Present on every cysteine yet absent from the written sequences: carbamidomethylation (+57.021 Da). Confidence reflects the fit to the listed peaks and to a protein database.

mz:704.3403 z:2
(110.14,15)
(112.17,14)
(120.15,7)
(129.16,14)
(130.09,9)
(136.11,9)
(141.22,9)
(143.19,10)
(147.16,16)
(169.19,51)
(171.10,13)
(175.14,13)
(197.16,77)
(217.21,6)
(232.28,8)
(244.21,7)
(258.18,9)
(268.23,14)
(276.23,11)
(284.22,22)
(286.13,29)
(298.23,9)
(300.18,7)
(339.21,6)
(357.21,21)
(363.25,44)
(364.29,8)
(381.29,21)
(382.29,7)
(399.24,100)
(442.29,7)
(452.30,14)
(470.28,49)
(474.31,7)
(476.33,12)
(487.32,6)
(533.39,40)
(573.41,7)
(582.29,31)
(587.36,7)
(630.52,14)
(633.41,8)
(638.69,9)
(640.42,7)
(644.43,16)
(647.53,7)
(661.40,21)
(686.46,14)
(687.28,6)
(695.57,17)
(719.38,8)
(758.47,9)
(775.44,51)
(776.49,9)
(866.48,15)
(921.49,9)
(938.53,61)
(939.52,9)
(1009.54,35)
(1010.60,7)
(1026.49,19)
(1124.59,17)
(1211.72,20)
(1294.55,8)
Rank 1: unknown
Measured neutral mass: 1406.666 Da

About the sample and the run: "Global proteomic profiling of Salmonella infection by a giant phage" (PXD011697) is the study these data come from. Experimental condition: organism: Salmonella enterica serovar Typhimurium; material: cells; medium: M9CA medium with glucose. Proteolysis was carried out with trypsin. Analysis was carried out on Orbitrap Fusion Lumos. Fragments were measured at unit resolution, so match them within 0.5 m/z.